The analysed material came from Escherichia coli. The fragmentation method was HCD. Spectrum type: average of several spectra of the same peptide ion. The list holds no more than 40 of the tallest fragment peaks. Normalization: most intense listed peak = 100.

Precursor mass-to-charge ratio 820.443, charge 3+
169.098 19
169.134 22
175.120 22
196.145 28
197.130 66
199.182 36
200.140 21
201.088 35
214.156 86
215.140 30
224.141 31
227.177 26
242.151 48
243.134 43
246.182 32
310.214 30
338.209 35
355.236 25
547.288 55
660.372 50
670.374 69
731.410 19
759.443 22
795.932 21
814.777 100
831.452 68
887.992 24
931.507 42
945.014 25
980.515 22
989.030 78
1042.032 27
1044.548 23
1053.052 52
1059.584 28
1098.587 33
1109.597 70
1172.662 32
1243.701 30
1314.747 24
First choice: QLLESNIAEFAALQATREDIVK (very strong)
Calculated monoisotopic mass: 2458.3068 Da | Bond coverage: 13 of 21 | Protein: Uxu operon transcriptional regulator (uxuR, P39161) | Position in protein: 103-124 | Protein's organism: Escherichia coli | Stretches of unproven order: Q1-L2, E4-S5, Q14-T16, R17-I20, V21-K22
Fragment ions:
169.098 19 ?
169.134 22 ?
175.120 22 ?
196.145 28 ?
197.130 66 ?
199.182 36 internal LL-CO
200.140 21 ?
201.088 35 internal AE
214.156 86 a2
215.140 30 internal LE-CO
224.141 31 b2-H2O
227.177 26 internal LL
242.151 48 b2
243.134 43 internal LE
246.182 32 y2
310.214 30 ?
338.209 35 b3-NH3
355.236 25 b3
547.288 55 ?
660.372 50 ?
670.374 69 ?
731.410 19 y13²⁺
759.443 22 y6
795.932 21 y14²⁺
814.777 100 p-NH3³⁺
831.452 68 y15²⁺
887.992 24 y16²⁺
931.507 42 ?
945.014 25 y17²⁺
980.515 22 b9-H2O
989.030 78 ?
1042.032 27 b19-H2O²⁺
1044.548 23 y19-NH3²⁺
1053.052 52 y19²⁺
1059.584 28 y9
1098.587 33 ?
1109.597 70 y20²⁺
1172.662 32 y10
1243.701 30 y11
1314.747 24 y12